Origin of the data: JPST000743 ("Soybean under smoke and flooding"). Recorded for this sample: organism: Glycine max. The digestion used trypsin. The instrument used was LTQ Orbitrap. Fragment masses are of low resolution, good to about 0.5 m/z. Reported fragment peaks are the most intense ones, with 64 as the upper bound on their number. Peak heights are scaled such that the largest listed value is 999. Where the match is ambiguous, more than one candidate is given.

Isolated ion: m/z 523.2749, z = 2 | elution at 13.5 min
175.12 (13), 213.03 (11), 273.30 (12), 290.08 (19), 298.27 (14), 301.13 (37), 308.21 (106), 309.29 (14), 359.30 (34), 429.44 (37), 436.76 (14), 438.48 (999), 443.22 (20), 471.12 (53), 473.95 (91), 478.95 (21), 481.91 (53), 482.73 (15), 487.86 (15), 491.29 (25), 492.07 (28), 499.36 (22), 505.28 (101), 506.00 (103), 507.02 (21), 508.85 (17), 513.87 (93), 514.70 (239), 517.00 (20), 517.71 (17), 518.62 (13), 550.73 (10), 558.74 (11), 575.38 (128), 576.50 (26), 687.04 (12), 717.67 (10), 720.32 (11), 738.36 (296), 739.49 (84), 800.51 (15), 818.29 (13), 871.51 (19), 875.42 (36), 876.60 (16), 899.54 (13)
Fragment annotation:
- 308.21: b3
- 359.30: y3
- 438.48: y7^2
- 443.22: a4
- 473.95: y8^2
- 575.38: y5
- 576.50: y5 M+1
- 738.36: y6
- 739.49: y6 M+1
- 875.42: y7
- 876.60: y7 M+1
Rank 1: VAHYSELAR
Assignment confidence: 99%
Modified residues: none
Chemical formula: C46H72N14O14
Theoretical neutral mass: 1044.5352 Da
Precursor mass error: +0.0 ppm
Stretches of unproven order: S5-E6, L7-R9